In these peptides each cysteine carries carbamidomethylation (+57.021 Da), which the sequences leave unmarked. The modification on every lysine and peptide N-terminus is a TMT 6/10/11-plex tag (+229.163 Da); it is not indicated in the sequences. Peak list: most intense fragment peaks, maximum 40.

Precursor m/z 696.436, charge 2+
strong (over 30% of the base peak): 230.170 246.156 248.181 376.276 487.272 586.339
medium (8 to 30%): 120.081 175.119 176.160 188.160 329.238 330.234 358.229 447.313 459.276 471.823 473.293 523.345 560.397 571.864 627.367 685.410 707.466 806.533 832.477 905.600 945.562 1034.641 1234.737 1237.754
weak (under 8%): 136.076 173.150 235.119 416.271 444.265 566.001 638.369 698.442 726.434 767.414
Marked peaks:
  376.276 y1 +K
  447.313 y2 +A
  560.397 y3 +L
  707.466 y4 +F
  806.533 y5 +V
  905.600 y6 +V
  1034.641 y7 +E
  358.229 b1 +Q
  487.272 b2 +E
  586.339 b3 +V
  685.410 b4 +V
  832.477 b5 +F
  945.562 b6 +L
  330.234 a1
  459.276 a2
  120.081 Imm-F
  230.170 tag ion
Top candidate: QEVVFLAK
Match confidence: 99%
Monoisotopic mass: 1390.8590 Da
Cleavages seen: 7 of 7
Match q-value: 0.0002
Protein's organism: Homo sapiens
Precursor neutral mass: 1390.857 Da
Order taken from the database: none

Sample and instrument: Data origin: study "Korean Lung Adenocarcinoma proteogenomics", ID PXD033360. Species sampled: Homo sapiens. Experimental condition: material: lung tissue; clinical group: never-smoker lung adenocarcinoma without EGFR or ALK alteration; extract: tryptic peptides, high-pH reversed-phase fraction, global proteome; fraction: 10. Cleaved with trypsin. Setup: Q Exactive, HCD.